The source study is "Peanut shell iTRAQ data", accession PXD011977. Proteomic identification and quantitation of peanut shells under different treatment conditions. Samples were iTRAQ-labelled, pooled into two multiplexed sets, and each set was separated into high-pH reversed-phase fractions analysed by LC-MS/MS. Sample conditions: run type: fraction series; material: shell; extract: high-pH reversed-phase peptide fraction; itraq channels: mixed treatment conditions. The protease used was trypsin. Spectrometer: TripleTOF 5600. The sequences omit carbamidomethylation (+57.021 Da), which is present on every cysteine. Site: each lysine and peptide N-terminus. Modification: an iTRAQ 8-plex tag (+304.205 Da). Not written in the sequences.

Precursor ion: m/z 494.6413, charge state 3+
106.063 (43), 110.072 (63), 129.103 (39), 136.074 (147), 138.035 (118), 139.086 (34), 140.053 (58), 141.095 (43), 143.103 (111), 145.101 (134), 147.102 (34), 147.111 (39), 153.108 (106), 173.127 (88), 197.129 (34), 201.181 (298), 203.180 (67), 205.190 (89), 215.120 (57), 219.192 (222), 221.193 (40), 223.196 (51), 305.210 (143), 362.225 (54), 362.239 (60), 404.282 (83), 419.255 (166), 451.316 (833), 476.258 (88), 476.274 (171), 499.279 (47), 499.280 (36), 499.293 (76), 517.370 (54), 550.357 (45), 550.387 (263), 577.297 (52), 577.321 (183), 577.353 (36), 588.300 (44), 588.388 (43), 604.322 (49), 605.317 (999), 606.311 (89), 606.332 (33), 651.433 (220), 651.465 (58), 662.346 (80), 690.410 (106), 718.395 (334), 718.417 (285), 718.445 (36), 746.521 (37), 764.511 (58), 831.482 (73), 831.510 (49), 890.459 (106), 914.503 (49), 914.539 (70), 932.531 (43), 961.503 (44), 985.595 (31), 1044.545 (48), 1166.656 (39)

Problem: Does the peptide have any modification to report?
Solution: The answer is no.

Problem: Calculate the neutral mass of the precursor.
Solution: Take the m/z, subtract 1.00728, multiply what remains by 3, and you get 1480.902 Da.

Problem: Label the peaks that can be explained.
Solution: 451.316 = y1, 550.387 = y2, 651.433 = y3, 764.511 = y4, 419.255 = b1, 476.274 = b2, 605.317 = b3, 718.395 = b4, 831.482 = b5, 932.531 = b6, 577.321 = a3, 690.410 = a4, 305.210 = cleaved tag

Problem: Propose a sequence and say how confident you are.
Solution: NGEILTVK - firm, 99%

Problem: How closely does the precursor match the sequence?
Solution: Against the calculated m/z of 494.6431, the error is -3.6 ppm.

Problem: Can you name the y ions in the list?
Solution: y1, y2, y3 and y4.

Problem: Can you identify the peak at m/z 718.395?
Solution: What appears at m/z 718.395 is b4, namely the first 4 residues (NGEI), charge 1+.

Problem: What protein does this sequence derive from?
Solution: Agglutinin (Ahy_B09g099017, A0A444XSM6), residues 202 to 209.